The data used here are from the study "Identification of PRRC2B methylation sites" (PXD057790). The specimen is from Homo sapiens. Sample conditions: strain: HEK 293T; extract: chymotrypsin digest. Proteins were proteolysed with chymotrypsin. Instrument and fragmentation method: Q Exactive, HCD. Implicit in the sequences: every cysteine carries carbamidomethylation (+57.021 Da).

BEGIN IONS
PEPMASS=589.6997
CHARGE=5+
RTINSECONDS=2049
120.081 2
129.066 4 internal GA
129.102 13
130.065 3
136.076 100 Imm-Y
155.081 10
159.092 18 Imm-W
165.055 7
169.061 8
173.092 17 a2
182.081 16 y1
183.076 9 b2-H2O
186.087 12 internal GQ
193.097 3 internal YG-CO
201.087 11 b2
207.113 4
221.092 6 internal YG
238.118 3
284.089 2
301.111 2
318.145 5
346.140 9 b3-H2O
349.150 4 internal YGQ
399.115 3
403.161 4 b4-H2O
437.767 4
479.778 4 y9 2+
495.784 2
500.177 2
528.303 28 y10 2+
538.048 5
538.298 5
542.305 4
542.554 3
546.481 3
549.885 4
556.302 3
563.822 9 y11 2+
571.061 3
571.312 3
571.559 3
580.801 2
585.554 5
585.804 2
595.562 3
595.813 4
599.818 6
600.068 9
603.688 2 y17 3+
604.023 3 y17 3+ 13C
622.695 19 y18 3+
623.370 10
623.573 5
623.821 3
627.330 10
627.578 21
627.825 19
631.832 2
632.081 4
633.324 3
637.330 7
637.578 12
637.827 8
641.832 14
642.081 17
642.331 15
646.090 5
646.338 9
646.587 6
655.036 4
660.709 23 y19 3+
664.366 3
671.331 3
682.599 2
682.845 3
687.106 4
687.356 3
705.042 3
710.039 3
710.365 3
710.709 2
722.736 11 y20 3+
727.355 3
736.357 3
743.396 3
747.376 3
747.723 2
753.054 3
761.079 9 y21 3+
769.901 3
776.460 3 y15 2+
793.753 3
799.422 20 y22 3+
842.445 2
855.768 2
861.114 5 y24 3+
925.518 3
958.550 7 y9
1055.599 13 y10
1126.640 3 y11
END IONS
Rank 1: EAYGQDDWNGTRPSLKAPPARPVKGAY (confidence 0.99)
Theoretical neutral mass: 2943.4628 Da
Mass error: -0.2 ppm
Intensity explained: 50%
Backbone bonds with an ion: 13 of 26
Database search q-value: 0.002
Protein match: KH domain-containing, RNA-binding, signal transduction-associated protein 1 (KHDRBS1, Q07666)
Position in protein: 409-435
Organism: Homo sapiens
Stretches of unproven order: E1-A2, G4-Q5, T11-R12, P13-K16, P19-A26